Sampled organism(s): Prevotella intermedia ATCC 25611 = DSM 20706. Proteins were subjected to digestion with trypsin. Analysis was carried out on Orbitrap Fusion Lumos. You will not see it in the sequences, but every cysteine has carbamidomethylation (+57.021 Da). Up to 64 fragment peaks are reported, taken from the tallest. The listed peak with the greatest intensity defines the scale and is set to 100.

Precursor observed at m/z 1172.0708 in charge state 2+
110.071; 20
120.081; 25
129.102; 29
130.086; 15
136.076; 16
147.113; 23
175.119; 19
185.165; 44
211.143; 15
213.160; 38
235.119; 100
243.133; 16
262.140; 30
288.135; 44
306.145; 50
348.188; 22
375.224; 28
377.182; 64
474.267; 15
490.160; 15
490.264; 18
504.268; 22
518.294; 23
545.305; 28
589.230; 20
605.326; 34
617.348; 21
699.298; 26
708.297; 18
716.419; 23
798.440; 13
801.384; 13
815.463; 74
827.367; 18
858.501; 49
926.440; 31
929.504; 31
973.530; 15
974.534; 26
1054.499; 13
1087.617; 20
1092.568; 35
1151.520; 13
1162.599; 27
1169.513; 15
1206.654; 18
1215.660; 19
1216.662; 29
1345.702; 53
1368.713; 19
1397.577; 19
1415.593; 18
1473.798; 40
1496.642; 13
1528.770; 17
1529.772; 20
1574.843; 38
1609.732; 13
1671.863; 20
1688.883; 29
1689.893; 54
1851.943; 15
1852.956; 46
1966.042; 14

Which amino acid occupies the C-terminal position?
Lysine, K.

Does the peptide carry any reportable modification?
Nope.

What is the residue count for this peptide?
Residues: 21.

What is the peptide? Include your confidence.
HPSEFTQVGADMDVIVLEIDK
Estimated probability: 90%

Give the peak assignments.
| m/z | ion |
|---|---|
| 110.07 | immonium H |
| 120.08 | immonium F |
| 129.10 | y1-H2O |
| 130.09 | y1-NH3 |
| 147.11 | y1 |
| 235.12 | b2 |
| 262.14 | y2 |
| 375.22 | y3 |
| 504.27 | y4 |
| 617.35 | y5 |
| 699.30 | b6 |
| 708.30 | b13++ |
| 716.42 | y6 |
| 827.37 | b7 |
| 926.44 | b8 |
| 1054.50 | b10 |
| 1151.52 | b11-H2O |
| 1169.51 | b11 |
| 1397.58 | b13-H2O |
| 1415.59 | b13 |
| 1496.64 | b14-H2O |
| 1609.73 | b15-H2O |
Likely also present: ASFALYNTKEEIDTLVAGIER (2+, m/z 1170.61): y1 175.12, b3 306.15, b4 377.18, y4 474.27, b5 490.26, y5 545.31, y8 858.50, y9 973.53, y11 1215.66